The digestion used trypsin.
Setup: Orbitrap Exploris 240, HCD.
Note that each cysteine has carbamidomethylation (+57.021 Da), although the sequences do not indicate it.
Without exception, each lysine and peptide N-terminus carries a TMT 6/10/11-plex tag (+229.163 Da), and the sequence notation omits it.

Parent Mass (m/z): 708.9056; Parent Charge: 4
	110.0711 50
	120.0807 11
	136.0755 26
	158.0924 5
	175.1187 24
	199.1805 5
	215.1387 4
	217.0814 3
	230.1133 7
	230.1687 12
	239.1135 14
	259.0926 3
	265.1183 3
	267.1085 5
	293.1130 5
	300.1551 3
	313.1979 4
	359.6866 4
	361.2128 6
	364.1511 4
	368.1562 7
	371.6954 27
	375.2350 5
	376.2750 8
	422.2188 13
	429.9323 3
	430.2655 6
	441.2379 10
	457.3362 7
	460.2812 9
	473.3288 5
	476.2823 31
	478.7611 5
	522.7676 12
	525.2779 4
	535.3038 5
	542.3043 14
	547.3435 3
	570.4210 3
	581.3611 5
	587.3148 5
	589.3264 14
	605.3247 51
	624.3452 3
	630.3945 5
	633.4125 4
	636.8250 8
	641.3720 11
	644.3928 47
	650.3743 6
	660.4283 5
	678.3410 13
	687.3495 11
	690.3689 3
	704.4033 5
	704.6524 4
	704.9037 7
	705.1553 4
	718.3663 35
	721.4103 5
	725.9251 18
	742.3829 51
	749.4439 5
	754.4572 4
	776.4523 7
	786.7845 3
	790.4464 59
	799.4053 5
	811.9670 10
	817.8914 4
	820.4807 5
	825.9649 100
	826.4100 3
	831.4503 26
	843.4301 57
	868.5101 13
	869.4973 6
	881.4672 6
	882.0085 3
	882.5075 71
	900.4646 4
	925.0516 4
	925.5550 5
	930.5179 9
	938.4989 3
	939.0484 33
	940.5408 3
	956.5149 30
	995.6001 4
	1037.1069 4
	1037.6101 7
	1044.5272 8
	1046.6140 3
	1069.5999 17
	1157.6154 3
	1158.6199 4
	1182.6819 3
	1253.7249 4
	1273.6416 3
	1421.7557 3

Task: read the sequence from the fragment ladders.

The 4+ precursor ion, m/z 708.9056, has neutral mass 2831.593 Da.

y fragments, read from the C-terminus, starting with one water and one proton (19.018):
y1 175.1187: +156.1009 = R
y3 375.2350: +200.1163 = a gap that may be L/I + S, or T + V (this step gives no order)
y4 476.2823: +101.0473 = T
y5 605.3247: +129.0424 = E
y6 742.3829: +137.0582 = H
y7 843.4301: +101.0472 = T
y8 956.5149: +113.0848 = L/I
y9 1069.5999: +113.0850 = L/I
y10 1182.6819: +113.0820 = L/I
y11 1253.7249: +71.0430 = A
Last y ion to MH+: 1578.88 = residues not identified by this step

We read the b series from the N-terminus, starting from a proton (1.007):
b1 361.2128: +360.2055 = M with the terminal +229.16
b2 460.2812: +99.0684 = V
b3 589.3264: +129.0452 = E
b4 718.3663: +129.0399 = E
b5 831.4503: +113.0840 = L/I
b6 930.5179: +99.0676 = V

Joining the ladders at b 930.5179 and y 1253.7249: 649.37 = residues not identified by this step

From these steps alone: MVEELV(649.37 Da)ALLLTHET(200.1163 Da)R. Each L may be isoleucine.

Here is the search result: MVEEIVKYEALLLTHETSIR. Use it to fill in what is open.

649.37 = K[TMT6plex]YE (calculated 649.364)
200.1163 = SI (calculated 200.116)
Peptide mass: 2831.587 Da (calculated).

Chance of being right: 0.99
Matched peaks: {"110.07": "Imm-H", "136.08": "Imm-Y", "158.09": "y1-NH3", "175.12": "y1", "215.14": "int(LT)", "230.17": "whole tag", "239.11": "int(TH)", "259.09": "int(EE)", "265.12": "int(YE-CO)", "267.11": "int(HE)", "293.11": "int(YE)", "361.21": "b1", "364.15": "int(YEA)", "368.16": "int(THE)", "371.70": "y6²⁺", "375.24": "y3", "422.22": "y7²⁺", "457.34": "int(VK)", "460.28": "b2", "476.28": "y4", "478.76": "y8²⁺", "535.30": "y9²⁺", "570.42": "int(IVK)", "587.31": "y5-H2O", "589.33": "b3", "605.32": "y5", "644.39": "b7²⁺", "650.37": "int(KYE)", "690.37": "a4", "704.40": "precursor-H2O⁴⁺", "704.65": "precursor-NH3⁴⁺", "704.90": "precursor-NH3⁴⁺ isotope", "705.16": "precursor-NH3⁴⁺ 2nd isotope", "718.37": "b4", "721.41": "int(KYEA)", "725.93": "b8²⁺", "742.38": "y6", "749.44": "int(VKYE)", "790.45": "b9²⁺", "825.96": "b10²⁺", "826.41": "y7-NH3", "831.45": "b5", "843.43": "y7", "882.51": "b11²⁺", "930.52": "b6", "938.50": "y8-H2O", "939.05": "b12²⁺", "956.51": "y8", "995.60": "b13²⁺", "1037.11": "b14-H2O²⁺", "1037.61": "b14-NH3²⁺", "1069.60": "y9", "1182.68": "y10", "1253.72": "y11"}